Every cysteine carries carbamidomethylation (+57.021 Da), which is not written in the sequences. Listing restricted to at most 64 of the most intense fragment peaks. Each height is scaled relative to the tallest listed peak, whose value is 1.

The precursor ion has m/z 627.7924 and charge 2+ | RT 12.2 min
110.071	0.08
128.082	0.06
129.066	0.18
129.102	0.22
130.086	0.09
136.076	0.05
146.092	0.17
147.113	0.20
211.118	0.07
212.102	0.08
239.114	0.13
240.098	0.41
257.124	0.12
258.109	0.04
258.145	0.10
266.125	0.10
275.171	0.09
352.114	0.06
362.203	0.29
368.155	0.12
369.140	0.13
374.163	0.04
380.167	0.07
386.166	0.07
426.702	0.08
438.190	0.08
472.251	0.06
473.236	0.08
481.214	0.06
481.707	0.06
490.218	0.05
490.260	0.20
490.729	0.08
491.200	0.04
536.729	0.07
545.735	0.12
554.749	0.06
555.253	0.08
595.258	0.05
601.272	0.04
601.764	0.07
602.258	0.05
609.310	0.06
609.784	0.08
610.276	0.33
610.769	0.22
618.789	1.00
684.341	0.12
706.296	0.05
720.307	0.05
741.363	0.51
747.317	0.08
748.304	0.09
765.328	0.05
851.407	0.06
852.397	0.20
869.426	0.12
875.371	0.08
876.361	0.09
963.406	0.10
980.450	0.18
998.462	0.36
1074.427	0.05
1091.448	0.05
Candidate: QQEQGGHQSQK 99%
Mass error: -3.7 ppm; Species: Glycine max; Neutral mass: 1253.570 Da
Peak assignments:
147.113 y1
275.171 y2
362.203 y3
490.260 y4
684.341 y6
741.363 y7
869.426 y8
998.462 y9
257.124 b2
386.166 b3
765.328 b7
129.102 y1-H2O
130.086 y1-NH3
258.145 y2-NH3
472.251 y4-H2O
473.236 y4-NH3
609.310 y5-H2O
851.407 y8-H2O
852.397 y8-NH3
426.702 y8-NH3^2
980.450 y9-H2O
490.729 y9-H2O^2
555.253 y10-NH3^2
239.114 b2-H2O
240.098 b2-NH3
368.155 b3-H2O
369.140 b3-NH3
747.317 b7-H2O
748.304 b7-NH3
374.163 b7-H2O^2
875.371 b8-H2O
876.361 b8-NH3
438.190 b8-H2O^2
481.707 b9-H2O^2
1091.448 b10-NH3
545.735 b10-H2O^2
618.789 prec-H2O^2
258.109 internal QE
266.125 internal HQ
380.167 internal QGGH
481.214 internal HQSQ
110.071 imm. H

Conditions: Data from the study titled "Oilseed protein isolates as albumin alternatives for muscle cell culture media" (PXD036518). Protein cleavage by trypsin. The mass spectrometer used was Orbitrap Exploris 480, with HCD as the fragmentation method.